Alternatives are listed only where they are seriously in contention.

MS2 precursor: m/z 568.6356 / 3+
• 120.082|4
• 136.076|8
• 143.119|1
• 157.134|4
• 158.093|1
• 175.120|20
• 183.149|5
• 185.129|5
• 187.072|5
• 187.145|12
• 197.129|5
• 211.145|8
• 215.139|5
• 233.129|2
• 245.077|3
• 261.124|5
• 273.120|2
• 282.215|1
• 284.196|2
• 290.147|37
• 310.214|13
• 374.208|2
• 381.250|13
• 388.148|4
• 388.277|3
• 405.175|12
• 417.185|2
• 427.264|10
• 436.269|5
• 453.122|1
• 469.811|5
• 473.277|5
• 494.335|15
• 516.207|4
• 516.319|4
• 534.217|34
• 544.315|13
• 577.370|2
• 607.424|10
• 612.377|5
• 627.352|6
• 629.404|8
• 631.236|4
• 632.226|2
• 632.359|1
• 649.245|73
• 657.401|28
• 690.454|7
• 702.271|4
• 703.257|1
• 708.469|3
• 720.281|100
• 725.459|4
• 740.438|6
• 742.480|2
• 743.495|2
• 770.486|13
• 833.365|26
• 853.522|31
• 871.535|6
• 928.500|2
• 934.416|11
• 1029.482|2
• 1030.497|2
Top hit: YPLVALLTLADEDDR 99%
Molecular formula: C76H122N18O26; Theoretical neutral mass: 1702.8778 Da; Protein match: Cell growth regulator with RING finger domain protein 1 (CGRRF1, Q99675); Precursor neutral mass: 1702.885 Da
Annotation:
| m/z | ion |
|---|---|
| 175.120 | y(1) +R |
| 290.147 | y(2) +D |
| 405.175 | y(3) +D |
| 534.217 | y(4) +E |
| 649.245 | y(5) +D |
| 720.281 | y(6) +A |
| 833.365 | y(7) +L |
| 417.185 | y(7)++ |
| 934.416 | y(8) +T |
| 261.124 | b(2) +YP |
| 374.208 | b(3) +L |
| 473.277 | b(4) +V |
| 544.315 | b(5) +A |
| 657.401 | b(6) +L |
| 770.486 | b(7) +L |
| 871.535 | b(8) +T |
| 158.093 | y(1)-NH3 |
| 273.120 | y(2)-NH3 |
| 388.148 | y(3)-NH3 |
| 516.207 | y(4)-H2O |
| 631.236 | y(5)-H2O |
| 702.271 | y(6)-H2O |
| 703.257 | y(6)-NH3 |
| 1029.482 | y(9)-H2O |
| 853.522 | b(8)-H2O |
| 233.129 | a(2) |
| 516.319 | a(5) |
| 629.404 | a(6) |
| 157.134 | AL-CO internal |
| 183.149 | PL-CO internal |
| 185.129 | AL internal |
| 187.072 | AD internal |
| 187.145 | LT-CO internal |
| 197.129 | LT-H2O internal |
| 211.145 | PL internal |
| 215.139 | LT internal |
| 245.077 | DE internal |
| 284.196 | LVA internal |
| 310.214 | PLV internal |
| 381.250 | PLVA internal |
| 494.335 | PLVAL internal |
| 607.424 | PLVALL internal |
| 136.076 | Y immonium |

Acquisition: The sample was taken from Homo sapiens. Proteolysis was carried out with trypsin. Fragment ions were generated by HCD.